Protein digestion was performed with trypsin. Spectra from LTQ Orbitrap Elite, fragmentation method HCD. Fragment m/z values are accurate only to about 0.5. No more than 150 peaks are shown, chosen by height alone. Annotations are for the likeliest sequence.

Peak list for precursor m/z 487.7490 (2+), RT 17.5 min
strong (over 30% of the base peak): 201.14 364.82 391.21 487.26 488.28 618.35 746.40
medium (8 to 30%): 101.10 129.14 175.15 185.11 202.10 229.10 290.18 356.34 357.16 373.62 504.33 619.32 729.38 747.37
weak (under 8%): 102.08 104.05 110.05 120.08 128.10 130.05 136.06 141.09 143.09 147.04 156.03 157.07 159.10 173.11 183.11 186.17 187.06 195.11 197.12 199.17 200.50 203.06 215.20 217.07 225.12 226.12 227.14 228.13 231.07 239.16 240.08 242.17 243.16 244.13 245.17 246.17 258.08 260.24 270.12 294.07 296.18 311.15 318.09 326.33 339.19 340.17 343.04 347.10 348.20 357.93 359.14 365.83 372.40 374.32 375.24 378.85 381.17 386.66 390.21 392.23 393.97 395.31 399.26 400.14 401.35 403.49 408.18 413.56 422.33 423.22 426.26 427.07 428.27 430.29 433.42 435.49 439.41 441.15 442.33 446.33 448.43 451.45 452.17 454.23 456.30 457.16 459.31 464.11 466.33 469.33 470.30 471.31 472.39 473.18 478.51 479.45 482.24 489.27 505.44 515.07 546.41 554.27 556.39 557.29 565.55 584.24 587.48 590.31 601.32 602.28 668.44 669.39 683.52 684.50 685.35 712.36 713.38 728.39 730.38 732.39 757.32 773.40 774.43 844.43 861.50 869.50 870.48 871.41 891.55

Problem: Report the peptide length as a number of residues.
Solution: Length: 8 residues.

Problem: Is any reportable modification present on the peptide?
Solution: No, none to report.

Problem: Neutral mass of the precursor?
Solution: 973.483 Da, which is the difference m/z − 1.00728 multiplied by 2.

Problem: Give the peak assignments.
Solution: 175.15 y1 +R, 290.18 y2 +D, 391.21 y3 +T, 504.33 y4 +I, 618.35 y5 +N, 746.40 y6 +Q, 373.62 y6^2+, 229.10 b2 +DI, 357.16 b3 +Q, 728.39 y6-H2O, 729.38 y6-NH3, 364.82 y6-H2O^2+, 339.19 b3-H2O, 454.23 b4-NH3, 201.14 a2, 392.23 y3 isotope, 505.44 y4 isotope, 619.32 y5 isotope, 730.38 y6-NH3 isotope, 747.37 y6 isotope

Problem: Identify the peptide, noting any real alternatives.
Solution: DIQNITDR (prob. 99%)

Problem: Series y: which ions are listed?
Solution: y1, y2, y3, y4, y5 and y6.

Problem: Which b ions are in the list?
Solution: b2 and b3.

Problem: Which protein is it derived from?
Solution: Ribosome-recycling factor (frr, B8I6D5, Ruminiclostridium cellulolyticum), residues 159 to 166.

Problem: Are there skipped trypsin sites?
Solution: No site was missed.